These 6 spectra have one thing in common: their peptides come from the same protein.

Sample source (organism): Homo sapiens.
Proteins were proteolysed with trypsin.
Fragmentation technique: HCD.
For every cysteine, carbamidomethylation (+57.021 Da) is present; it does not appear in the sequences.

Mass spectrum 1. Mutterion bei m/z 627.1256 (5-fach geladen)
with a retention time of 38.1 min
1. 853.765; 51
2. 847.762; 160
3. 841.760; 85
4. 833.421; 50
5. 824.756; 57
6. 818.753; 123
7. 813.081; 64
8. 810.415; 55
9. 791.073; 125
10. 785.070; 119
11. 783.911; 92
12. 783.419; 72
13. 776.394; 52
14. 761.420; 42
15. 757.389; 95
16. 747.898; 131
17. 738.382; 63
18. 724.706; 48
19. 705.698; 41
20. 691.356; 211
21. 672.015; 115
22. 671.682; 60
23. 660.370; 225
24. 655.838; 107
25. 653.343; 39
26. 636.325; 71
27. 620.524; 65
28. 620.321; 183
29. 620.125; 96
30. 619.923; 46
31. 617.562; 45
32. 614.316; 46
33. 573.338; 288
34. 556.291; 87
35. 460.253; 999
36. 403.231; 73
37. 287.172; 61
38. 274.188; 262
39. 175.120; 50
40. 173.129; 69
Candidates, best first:
* GDIVRKSMSHQAAIASQRFEGTTSLGEVR (confident)
Assignments: y1 = 175.120; y2 = 274.188; y5^2 = 287.172; y3 = 403.231; y4 = 460.253; b10^2 = 556.291; y5 = 573.338; b11^2 = 620.321; b12^2 = 655.838; y6 = 660.370; b13^2 = 691.356; b20^3 = 738.382; b14^2 = 747.898; b21^3 = 757.389; y7 = 761.420; b15^2 = 783.419; b22^3 = 791.073; y15-H2O^2 = 810.415; b23^3 = 824.756; b24^3 = 853.765

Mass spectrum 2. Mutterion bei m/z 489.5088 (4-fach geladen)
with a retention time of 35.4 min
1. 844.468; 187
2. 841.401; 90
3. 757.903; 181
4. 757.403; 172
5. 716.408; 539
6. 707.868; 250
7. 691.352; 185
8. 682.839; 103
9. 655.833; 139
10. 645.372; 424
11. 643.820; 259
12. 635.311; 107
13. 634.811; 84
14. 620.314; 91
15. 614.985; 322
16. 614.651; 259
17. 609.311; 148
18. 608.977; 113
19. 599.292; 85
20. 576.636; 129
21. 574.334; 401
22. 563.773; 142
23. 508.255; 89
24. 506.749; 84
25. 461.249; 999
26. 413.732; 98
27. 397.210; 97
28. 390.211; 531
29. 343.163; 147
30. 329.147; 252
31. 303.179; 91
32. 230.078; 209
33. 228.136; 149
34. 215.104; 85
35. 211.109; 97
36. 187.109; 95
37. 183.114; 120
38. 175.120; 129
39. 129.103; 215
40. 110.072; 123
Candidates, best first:
* GDIVRKSMSHQAAIASQR (probable)
Assignments: Imm-H = 110.072; y1 = 175.120; y2 = 303.179; y3 = 390.211; y8-H2O^2 = 413.732; y4 = 461.249; y5 = 574.334; b11^2 = 620.314; y12-H2O^2 = 634.811; y12-NH3^2 = 635.311; y12^2 = 643.820; y6 = 645.372; b12^2 = 655.833; b13-NH3^2 = 682.839; b13^2 = 691.352; y13^2 = 707.868; y7 = 716.408; y8 = 844.468

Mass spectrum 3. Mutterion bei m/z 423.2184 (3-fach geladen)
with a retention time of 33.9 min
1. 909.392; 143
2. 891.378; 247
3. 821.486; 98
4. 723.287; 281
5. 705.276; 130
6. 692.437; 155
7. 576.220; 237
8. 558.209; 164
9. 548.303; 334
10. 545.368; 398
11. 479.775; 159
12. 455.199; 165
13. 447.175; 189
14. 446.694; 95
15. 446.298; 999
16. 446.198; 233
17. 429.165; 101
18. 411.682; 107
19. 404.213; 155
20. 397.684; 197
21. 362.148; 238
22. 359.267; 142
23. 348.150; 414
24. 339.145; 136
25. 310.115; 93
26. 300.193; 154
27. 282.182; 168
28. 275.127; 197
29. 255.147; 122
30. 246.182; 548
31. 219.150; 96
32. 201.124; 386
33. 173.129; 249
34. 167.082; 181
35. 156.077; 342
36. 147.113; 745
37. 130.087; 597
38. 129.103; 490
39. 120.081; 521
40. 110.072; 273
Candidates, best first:
* GN(deam)HHEFVSLVK (confident)
Assignments: Imm-H = 110.072; Imm-F = 120.081; y1-H2O = 129.103; y1-NH3 = 130.087; y1 = 147.113; internal-SL-CO = 173.129; internal-SL = 201.124; y2 = 246.182; internal-HH = 275.127; internal-VSL-H2O = 282.182; internal-VSL = 300.193; b3 = 310.115; y3 = 359.267; b6^2 = 362.148; y10^3 = 404.213; b7^2 = 411.682; b4-H2O = 429.165; b8-H2O^2 = 446.198; y4 = 446.298; b4 = 447.175; b8^2 = 455.199; y8^2 = 479.775; y5 = 545.368; y9^2 = 548.303; b5-H2O = 558.209; b5 = 576.220; y6 = 692.437; b6-H2O = 705.276; b6 = 723.287; y7 = 821.486; b8-H2O = 891.378; b8 = 909.392

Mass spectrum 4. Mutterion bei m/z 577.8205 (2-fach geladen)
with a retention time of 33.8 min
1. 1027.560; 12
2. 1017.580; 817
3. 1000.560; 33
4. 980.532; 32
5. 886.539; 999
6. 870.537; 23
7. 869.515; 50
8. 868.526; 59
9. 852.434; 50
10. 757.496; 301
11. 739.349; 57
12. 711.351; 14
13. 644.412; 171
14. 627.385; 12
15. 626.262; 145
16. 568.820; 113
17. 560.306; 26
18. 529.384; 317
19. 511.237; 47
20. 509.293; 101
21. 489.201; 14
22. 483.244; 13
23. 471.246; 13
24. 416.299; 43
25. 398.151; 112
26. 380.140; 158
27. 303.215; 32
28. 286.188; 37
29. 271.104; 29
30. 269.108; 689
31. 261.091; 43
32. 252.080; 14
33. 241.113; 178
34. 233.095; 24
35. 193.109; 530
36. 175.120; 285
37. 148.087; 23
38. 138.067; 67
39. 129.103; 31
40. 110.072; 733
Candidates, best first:
* HMEIDIIKR (confident)
Assignments: Imm-H = 110.072; y1 = 175.120; internal-ME-CO = 233.095; a2 = 241.113; internal-ME = 261.091; b2 = 269.108; y2-NH3 = 286.188; y2 = 303.215; b3-H2O = 380.140; b3 = 398.151; y3 = 416.299; internal-EIDI = 471.246; internal-MEID = 489.201; y8^2 = 509.293; b4 = 511.237; y4 = 529.384; p-H2O^2 = 568.820; b5 = 626.262; y5-NH3 = 627.385; y5 = 644.412; a6 = 711.351; b6 = 739.349; y6 = 757.496; b7 = 852.434; y7-H2O = 868.526; y7-NH3 = 869.515; y7 = 886.539; b8 = 980.532; y8-NH3 = 1000.560; y8 = 1017.580

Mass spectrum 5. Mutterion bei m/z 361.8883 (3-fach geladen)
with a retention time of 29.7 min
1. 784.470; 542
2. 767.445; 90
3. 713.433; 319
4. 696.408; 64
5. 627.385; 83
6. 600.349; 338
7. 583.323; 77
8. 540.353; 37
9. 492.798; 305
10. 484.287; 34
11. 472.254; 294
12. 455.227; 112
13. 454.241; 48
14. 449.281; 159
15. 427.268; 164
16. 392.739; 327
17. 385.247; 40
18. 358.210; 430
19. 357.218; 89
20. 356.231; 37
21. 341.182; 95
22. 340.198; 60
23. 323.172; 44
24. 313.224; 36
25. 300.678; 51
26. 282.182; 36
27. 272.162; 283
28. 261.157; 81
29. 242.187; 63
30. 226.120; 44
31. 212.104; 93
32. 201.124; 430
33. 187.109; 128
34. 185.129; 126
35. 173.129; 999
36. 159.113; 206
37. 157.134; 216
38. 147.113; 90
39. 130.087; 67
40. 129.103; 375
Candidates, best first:
* VSLALKNPNK (confident)
Assignments: y1-H2O = 129.103; y1-NH3 = 130.087; y1 = 147.113; internal-LA-CO = 157.134; a2 = 159.113; internal-SL-CO = 173.129; internal-LA = 185.129; b2 = 187.109; internal-SL = 201.124; internal-NP = 212.104; internal-LK = 242.187; y2 = 261.157; internal-SLA = 272.162; b3-H2O = 282.182; y5^2 = 300.678; internal-ALK = 313.224; y3-H2O = 340.198; y3-NH3 = 341.182; internal-LKN = 356.231; y6^2 = 357.218; y3 = 358.210; internal-SLAL = 385.247; y7^2 = 392.739; internal-ALKN = 427.268; y8^2 = 449.281; y4-H2O = 454.241; y4-NH3 = 455.227; y4 = 472.254; y9-NH3^2 = 484.287; y9^2 = 492.798; y5-NH3 = 583.323; y5 = 600.349; y6-NH3 = 696.408; y6 = 713.433; y7-NH3 = 767.445; y7 = 784.470

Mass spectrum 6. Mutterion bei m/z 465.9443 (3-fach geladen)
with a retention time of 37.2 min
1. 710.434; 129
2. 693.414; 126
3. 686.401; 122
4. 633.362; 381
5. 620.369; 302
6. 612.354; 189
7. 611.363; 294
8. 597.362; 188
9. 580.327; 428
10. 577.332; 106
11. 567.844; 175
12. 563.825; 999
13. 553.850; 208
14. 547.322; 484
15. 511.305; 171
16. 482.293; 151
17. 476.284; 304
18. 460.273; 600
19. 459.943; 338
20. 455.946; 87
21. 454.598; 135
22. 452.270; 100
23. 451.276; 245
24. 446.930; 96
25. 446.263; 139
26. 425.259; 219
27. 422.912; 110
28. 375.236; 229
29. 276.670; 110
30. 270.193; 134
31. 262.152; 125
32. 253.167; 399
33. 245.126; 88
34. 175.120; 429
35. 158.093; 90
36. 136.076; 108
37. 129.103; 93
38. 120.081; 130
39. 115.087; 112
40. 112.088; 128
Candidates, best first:
* LRYFLRATISR (confident)
Assignments: Imm-R-NH3 = 112.088; Imm-F = 120.081; Imm-Y = 136.076; y1-NH3 = 158.093; y1 = 175.120; y2-NH3 = 245.126; b2-NH3 = 253.167; y2 = 262.152; b2 = 270.193; y3 = 375.236; b6^2 = 425.259; b7-NH3^2 = 452.270; p-H2O^3 = 459.943; p-NH3^3 = 460.273; y4 = 476.284; y8^2 = 482.293; b8^2 = 511.305; y5 = 547.322; y9^2 = 563.825; b9^2 = 567.844; b4 = 580.327; b10^2 = 611.363; y10-NH3^2 = 633.362; y6-NH3 = 686.401; b5 = 693.414

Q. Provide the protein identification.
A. Vacuolar protein sorting-associated protein 26B (VPS26B, Q4G0F5).

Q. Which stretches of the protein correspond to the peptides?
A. VSLALKNPNK (50-59), GNHHEFVSLVK (81-91), LRYFLRATISR (126-136), HMEIDIIKR (204-212), GDIVRKSMSHQAAIASQR (296-313), GDIVRKSMSHQAAIASQRFEGTTSLGEVR (296-324).

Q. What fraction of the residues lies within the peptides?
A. The coverage comes to 70 of 336 residues, or 21%.